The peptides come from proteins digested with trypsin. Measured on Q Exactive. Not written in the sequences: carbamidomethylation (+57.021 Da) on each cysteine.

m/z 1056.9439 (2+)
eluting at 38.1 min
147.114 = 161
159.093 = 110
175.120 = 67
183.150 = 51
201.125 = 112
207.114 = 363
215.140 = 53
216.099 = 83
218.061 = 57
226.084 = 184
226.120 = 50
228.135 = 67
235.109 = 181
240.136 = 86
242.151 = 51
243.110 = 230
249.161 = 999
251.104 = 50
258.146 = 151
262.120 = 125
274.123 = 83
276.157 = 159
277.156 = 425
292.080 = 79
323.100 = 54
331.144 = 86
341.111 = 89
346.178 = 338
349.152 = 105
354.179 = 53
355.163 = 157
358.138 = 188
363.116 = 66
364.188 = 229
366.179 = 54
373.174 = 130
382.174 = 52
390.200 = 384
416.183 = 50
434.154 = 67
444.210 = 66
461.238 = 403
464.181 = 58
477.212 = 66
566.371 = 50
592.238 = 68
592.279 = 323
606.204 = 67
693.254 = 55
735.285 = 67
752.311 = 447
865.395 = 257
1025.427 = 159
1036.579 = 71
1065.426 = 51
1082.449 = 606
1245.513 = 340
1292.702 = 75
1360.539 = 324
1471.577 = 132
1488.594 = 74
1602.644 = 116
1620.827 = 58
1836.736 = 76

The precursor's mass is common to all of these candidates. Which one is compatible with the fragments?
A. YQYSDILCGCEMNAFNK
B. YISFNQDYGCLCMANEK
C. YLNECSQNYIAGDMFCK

B fits best. For the b and y ions, the match counts are 1 for A, 16 for B and 3 for C.

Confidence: very high, 99%
Peak labels:
147.114	y1 +K
276.157	y2 +E
390.200	y3 +N
461.238	y4 +A
592.279	y5 +M
752.311	y6 +C
865.395	y7 +L
1025.427	y8 +C
1082.449	y9 +G
1245.513	y10 +Y
1360.539	y11 +D
1488.594	y12 +Q
1602.644	y13 +N
1836.736	y15 +SF
277.156	b2 +YI
364.188	b3 +S
258.146	y2-H2O
373.174	y3-NH3
444.210	y4-NH3
735.285	y6-NH3
1065.426	y9-NH3
1471.577	y12-NH3
346.178	b3-H2O
249.161	a2
201.125	internal-IS
207.114	internal-SF-CO
218.061	internal-GC
235.109	internal-SF
243.110	internal-NQ
262.120	internal-FN
274.123	internal-CL
292.080	internal-CM
331.144	internal-GCL
349.152	internal-SFN
358.138	internal-NQD
363.116	internal-CMA
434.154	internal-CLC
464.181	internal-QDYG
477.212	internal-SFNQ